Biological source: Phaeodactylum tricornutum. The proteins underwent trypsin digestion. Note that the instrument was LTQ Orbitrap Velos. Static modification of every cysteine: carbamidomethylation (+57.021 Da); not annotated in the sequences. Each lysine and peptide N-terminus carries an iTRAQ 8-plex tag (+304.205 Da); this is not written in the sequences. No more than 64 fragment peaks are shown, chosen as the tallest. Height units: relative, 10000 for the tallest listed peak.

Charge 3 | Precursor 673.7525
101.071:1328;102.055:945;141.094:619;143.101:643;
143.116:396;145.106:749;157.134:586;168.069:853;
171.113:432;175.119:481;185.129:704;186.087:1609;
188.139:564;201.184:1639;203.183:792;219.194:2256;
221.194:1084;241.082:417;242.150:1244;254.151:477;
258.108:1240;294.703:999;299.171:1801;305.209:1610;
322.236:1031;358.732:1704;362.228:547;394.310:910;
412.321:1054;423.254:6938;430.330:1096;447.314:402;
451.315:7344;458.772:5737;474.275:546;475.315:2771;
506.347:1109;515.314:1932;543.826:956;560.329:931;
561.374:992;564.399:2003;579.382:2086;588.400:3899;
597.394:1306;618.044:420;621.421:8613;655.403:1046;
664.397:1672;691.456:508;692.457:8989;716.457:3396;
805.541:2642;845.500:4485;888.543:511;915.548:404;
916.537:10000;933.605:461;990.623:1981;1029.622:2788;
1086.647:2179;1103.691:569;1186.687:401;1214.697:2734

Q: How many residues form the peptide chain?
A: 14 residues.

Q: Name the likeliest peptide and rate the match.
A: GLLQEALGQLAGLK (high, 99%)

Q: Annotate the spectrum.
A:
m/z 916.537: b(6)
m/z 692.457: y(4)
m/z 621.421: y(3)
m/z 451.315: y(1)
m/z 845.500: b(5)
m/z 588.400: b(3)
m/z 716.457: b(4)
m/z 1029.622: b(7)
m/z 475.315: b(2)
m/z 1214.697: b(9)
m/z 805.541: y(5)
m/z 1086.647: b(8)
m/z 564.399: y(2)
m/z 990.623: y(7)
m/z 299.171: internal LGQ
m/z 305.209: cleaved tag
m/z 186.087: internal GQ
m/z 101.071: Imm-Q
m/z 242.150: internal LQ
m/z 258.108: internal QE
m/z 102.055: Imm-E
m/z 185.129: internal AL
m/z 157.134: internal AL-CO
m/z 362.228: b(1)
m/z 888.543: a(6)
m/z 933.605: y(6)
m/z 171.113: internal LG
m/z 143.116: internal LG-CO

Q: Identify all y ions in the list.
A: y1, y2, y3, y4, y5, y6 and y7.

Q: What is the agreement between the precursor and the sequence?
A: Theoretical m/z = 673.7523, thus error = +0.4 ppm.